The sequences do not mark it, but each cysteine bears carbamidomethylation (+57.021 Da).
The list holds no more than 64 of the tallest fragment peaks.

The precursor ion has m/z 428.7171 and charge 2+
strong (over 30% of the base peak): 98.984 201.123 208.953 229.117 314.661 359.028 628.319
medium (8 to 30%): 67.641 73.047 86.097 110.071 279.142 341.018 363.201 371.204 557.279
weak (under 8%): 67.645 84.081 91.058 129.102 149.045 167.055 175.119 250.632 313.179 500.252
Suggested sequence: DLAGHSTR
Conf.: firm
Mods: none | Elemental formula: C34H57N13O13 | Calculated mass: 855.4199 Da | Precursor error: -0.3 ppm | Intensity explained: 55% | Cleavages seen: 6 of 7 | Source protein: Methyl-accepting chemotaxis protein McpP (mcpP, Q88IY8) | Precursor neutral mass: 855.420 Da
Explained peaks: {"86.097": "imm L/I", "110.071": "imm H", "175.119": "y1", "201.123": "a2", "229.117": "b2", "250.632": "y4++", "279.142": "y5++", "314.661": "y6++", "363.201": "y3", "371.204": "y7++", "500.252": "y4", "557.279": "y5", "628.319": "y6"}

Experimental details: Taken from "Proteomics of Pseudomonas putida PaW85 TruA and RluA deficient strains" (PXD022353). In terms of species, the sample is from Pseudomonas putida KT2440. Protein cleavage by trypsin. What were the spectra measured on? LTQ Orbitrap XL.